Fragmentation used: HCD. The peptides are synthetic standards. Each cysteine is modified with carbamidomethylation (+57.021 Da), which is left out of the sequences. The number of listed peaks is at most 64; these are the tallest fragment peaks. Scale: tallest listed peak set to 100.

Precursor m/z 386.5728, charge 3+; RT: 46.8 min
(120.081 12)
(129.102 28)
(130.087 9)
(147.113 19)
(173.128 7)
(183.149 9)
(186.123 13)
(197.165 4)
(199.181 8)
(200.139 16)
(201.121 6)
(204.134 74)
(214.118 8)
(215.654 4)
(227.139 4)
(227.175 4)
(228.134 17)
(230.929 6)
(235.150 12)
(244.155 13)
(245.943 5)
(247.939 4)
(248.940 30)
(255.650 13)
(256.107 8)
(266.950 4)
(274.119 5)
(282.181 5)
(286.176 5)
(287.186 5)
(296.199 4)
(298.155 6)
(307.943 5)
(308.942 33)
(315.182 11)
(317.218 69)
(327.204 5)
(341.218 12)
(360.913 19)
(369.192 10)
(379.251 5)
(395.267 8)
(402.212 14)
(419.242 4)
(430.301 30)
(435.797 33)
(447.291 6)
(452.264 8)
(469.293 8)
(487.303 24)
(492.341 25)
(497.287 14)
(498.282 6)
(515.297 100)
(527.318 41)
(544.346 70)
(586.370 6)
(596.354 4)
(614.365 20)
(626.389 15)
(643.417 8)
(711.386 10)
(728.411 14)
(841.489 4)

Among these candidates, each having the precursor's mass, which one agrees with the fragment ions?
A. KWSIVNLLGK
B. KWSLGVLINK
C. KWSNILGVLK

Answer: A
Matched ions (b and y): 13 for A, 5 for B and 3 for C.

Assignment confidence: confident, 99%
Fragment ions: b4 (515.297), y2 (204.134), y5 (544.346), y3 (317.218), y5-NH3 (527.318), y4 (430.301), y1-H2O (129.102), a4 (487.303), b5 (614.365), y1 (147.113), int NL (228.134), int NL-CO (200.139), y6-NH3 (626.389), b6 (728.411), b4-H2O (497.287), b3 (402.212), y2-H2O (186.123), int NLL (341.218), b2 (315.182), b6-NH3 (711.386), y1-NH3 (130.087), y6 (643.417), int LL-CO (199.181), int VN (214.118), int WS-H2O (256.107), int SI-CO (173.128), a5 (586.370), int SI (201.121), b2-NH3 (298.155), a2 (287.186), int WS (274.119), int IVN (327.204), y4²⁺ (215.654), b5-H2O (596.354), b7 (841.489), int LL (227.175)